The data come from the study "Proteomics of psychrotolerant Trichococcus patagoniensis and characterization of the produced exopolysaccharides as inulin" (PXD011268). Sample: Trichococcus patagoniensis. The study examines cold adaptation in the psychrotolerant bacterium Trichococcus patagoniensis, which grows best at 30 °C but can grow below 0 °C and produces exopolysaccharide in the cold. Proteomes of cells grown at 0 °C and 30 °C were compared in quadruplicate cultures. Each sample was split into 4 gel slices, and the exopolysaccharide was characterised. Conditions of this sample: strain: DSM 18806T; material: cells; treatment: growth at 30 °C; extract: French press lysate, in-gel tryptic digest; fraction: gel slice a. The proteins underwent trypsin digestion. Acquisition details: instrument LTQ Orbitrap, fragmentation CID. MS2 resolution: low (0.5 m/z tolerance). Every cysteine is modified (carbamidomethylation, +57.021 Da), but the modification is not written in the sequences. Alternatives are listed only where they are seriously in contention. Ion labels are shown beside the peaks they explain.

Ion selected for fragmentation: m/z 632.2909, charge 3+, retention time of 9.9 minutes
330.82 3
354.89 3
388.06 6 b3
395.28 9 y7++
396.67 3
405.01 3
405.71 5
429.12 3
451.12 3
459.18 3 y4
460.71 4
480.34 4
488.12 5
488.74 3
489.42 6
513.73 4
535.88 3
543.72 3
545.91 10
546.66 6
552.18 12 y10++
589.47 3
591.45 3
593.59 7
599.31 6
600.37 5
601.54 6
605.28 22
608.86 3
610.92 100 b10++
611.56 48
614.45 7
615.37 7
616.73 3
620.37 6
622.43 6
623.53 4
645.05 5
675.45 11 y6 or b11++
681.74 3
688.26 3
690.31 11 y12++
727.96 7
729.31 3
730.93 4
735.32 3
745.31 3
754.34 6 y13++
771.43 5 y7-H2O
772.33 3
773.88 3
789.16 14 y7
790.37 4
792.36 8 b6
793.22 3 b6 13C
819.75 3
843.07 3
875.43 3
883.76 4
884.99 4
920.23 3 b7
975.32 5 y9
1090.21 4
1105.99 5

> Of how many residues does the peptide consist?
Number of residues: 16.

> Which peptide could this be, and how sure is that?
* [Gln->pyro-Glu]-QEM[Oxidation]KEM[Oxidation]QGENESLKAK | 99%

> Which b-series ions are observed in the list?
b3, b6, b7 and b10.

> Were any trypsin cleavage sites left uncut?
Missed after K4 and K14; count 2.